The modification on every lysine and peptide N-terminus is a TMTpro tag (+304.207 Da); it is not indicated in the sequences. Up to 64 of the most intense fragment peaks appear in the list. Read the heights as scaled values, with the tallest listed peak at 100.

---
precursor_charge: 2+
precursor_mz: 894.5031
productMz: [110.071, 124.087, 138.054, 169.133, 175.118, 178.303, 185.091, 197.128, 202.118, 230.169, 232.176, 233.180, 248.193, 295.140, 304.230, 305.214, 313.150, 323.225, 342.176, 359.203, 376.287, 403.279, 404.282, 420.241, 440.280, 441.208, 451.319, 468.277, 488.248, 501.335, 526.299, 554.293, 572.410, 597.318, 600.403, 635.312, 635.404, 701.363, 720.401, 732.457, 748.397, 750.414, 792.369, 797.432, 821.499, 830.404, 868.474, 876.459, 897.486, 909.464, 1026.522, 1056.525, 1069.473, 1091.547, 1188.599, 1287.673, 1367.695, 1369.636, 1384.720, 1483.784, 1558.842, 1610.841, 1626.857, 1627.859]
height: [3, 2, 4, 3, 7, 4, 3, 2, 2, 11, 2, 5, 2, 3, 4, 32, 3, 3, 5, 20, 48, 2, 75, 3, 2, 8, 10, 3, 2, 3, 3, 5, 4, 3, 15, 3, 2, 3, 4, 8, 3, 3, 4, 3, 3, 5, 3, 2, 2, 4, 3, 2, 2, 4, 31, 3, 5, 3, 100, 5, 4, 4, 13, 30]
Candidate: VPVPSQQLFEPSR
Confidence: 0.99
Mods: only the fixed ones | Formula: C75[13C]7H131N19[15N]2O23 | Error: +0.8 ppm | Matched intensity: 69% | Bond coverage: 10 of 12 | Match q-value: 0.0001 | Source protein: Phosphatidylinositol-3,5-bisphosphate 3-phosphatase MTMR3 (Mtmr3, Q8K296) | Location: 1155-1167 | Species: Mus musculus | Measured neutral mass: 1786.992 Da | Residues whose order the peaks leave open: S5-Q6, P11-S12
Ions assigned: y1 at 175.118; y3 at 359.203; y4 at 488.248; y5 at 635.312; y6 at 748.397; y7 at 876.459; y9 at 1091.547; y10 at 1188.599; y11 at 1287.673; y12 at 1384.720; b1 at 404.282; b2 at 501.335; b3 at 600.403; y3-17 at 342.176; y12-17 at 1367.695; a1 at 376.287; a3 at 572.410; internal-PV-28 at 169.133; internal-PS at 185.091; internal-PV at 197.128; internal-PSQ-18 at 295.140; internal-PSQ at 313.150; internal-PSQQ at 441.208; internal-PSQQL at 554.293; internal-PSQQLF at 701.363; tag ion at 305.214

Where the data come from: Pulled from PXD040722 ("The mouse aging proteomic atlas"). Sample organism: Mus musculus. Recorded for this sample: strain: C57BL/6J; genotype: wild type; mixed in run: ages 6, 15, 24 and 30 months. The protease used was trypsin. For these measurements the instrument was Orbitrap Fusion Lumos.